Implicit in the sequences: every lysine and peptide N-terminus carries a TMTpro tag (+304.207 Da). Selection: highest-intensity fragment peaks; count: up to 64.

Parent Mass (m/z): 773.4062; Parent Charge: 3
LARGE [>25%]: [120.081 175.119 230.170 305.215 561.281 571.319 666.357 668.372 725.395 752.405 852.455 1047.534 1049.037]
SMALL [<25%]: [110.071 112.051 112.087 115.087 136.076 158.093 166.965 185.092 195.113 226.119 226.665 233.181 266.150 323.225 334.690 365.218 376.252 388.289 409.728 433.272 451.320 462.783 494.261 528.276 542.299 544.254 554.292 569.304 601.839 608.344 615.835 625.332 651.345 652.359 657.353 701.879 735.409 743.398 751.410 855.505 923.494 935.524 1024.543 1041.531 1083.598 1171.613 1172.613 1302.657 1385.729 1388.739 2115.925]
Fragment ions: [(112.087, "imm. R-NH3"), (120.081, "imm. F"), (136.076, "imm. Y"), (158.093, "y1-NH3"), (175.119, "y1"), (266.150, "int PPA"), (305.215, "tag ion"), (334.690, "y6^2"), (365.218, "int PPAV"), (494.261, "int PPAVE"), (542.299, "b6^2"), (554.292, "y5-NH3"), (571.319, "y5"), (615.835, "b7^2"), (651.345, "y6-NH3"), (657.353, "b8-H2O^2"), (666.357, "b8^2"), (668.372, "y6"), (701.879, "b9^2"), (735.409, "b3-NH3"), (743.398, "b10-H2O^2"), (751.410, "y7-CH4SO"), (752.405, "b10^2"), (852.455, "y8-CH4SO"), (923.494, "y9-CH4SO"), (935.524, "b5-NH3"), (1024.543, "y10-CH4SO"), (1083.598, "b6"), (1171.613, "y11-CH4SO"), (1172.613, "y11-CH4SO+i"), (1302.657, "y12-CH4SO"), (1385.729, "b9-NH3")]
Best hit: YRQTVMFTATM(+15.99)PPAVER (near certain)
Mods: oxidation on M11 | Calculated monoisotopic mass: 2317.1883 Da | Mass error: +3.6 ppm | Matched intensity: 53% | Bond coverage: 8 of 16 | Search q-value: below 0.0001 | From protein: Probable ATP-dependent RNA helicase DDX23 (DDX23, Q9BUQ8) | Residues: 599-615 | Protein's organism: Homo sapiens | Measured neutral mass: 2317.197 Da | Order not shown by the fragments: Y1-M6, P13-E16

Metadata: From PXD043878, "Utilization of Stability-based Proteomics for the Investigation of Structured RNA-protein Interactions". The sample originates from Homo sapiens. Recorded for this sample: strain: LNCaP; material: nuclear lysate. The digesting enzyme was trypsin. Spectra were acquired by HCD fragmentation; the instrument was Orbitrap Exploris 480.